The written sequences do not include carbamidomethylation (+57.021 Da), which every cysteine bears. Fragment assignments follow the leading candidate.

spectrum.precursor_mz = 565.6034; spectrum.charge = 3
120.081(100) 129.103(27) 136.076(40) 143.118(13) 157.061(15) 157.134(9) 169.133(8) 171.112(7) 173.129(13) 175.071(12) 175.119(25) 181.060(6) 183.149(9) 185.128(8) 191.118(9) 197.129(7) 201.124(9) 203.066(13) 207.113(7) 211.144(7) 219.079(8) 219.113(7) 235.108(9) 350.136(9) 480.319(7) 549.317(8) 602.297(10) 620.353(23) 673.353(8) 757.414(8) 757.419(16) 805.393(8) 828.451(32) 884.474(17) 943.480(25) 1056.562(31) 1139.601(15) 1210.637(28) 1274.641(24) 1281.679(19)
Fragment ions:
175.119  y1
549.317  y4
620.353  y5
757.414  y6
828.451  y7
943.480  y8
1056.562  y9
602.297  y10 2+
1274.641  y11
203.066  b2
350.136  b3
1139.601  y10-CH4SO
1210.637  y11-CH4SO
1281.679  y12-CH4SO
175.071  a2
191.118  int(FA-CO)
219.079  int(AM[+15.9949])
219.113  int(FA)
120.081  Imm-F
Likeliest peptide: SDFAAM[+15.9949]LDAHANFLR [confident, 99%]
Modified residues: oxidation on M6
Elemental formula: C74H111N21O23S
Calculated mass: 1693.7882 Da
Mass error: +0.1 ppm
Explained intensity: 62%
Backbone bonds with an ion: 11 of 14
Species: Enterobacter cloacae
Neutral mass: 1693.788 Da

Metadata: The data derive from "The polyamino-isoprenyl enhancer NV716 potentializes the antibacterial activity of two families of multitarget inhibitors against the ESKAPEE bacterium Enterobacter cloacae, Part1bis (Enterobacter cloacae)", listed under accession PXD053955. Sampled organism(s): Enterobacter cloacae. Conditions of this sample: strain: ATCC 23355; material: cell lysate; extract: streptavidin enrichment of click-labelled proteins. The protease used was trypsin. Mass spectrometer used: Q Exactive Plus. Where isotope peaks gave a fragment's charge, it was converted to its singly charged m/z.